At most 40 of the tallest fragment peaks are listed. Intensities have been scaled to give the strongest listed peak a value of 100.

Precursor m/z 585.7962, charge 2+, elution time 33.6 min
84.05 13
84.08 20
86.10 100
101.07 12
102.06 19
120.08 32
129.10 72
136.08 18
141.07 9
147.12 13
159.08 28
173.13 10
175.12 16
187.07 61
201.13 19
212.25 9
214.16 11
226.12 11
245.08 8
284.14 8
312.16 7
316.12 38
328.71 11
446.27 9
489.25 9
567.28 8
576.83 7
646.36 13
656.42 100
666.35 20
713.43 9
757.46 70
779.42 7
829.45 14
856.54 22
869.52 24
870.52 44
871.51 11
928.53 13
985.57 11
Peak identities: 86.10 -> imm L/I, 129.10 -> y1-H2O, 120.08 -> imm F, 666.35 -> y5, 84.08 -> imm K-NH3, 102.06 -> a1, 136.08 -> imm Y, 147.12 -> y1, 84.05 -> imm E-H2O, 101.07 -> imm Q, 245.08 -> b2, 284.14 -> y4++, 567.28 -> y4
Assignment: EDFIVEQYK
Chance of being right: 80%
Alternatives: none of these (prob. 20%)
Neutral mass: 1169.578 Da

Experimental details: Sampled organism(s): Homo sapiens. Experimental condition: strain: HK-2; material: cells. Enzyme used for proteolysis: trypsin. Mass spectrometer: Q Exactive. Fragmentation method: HCD.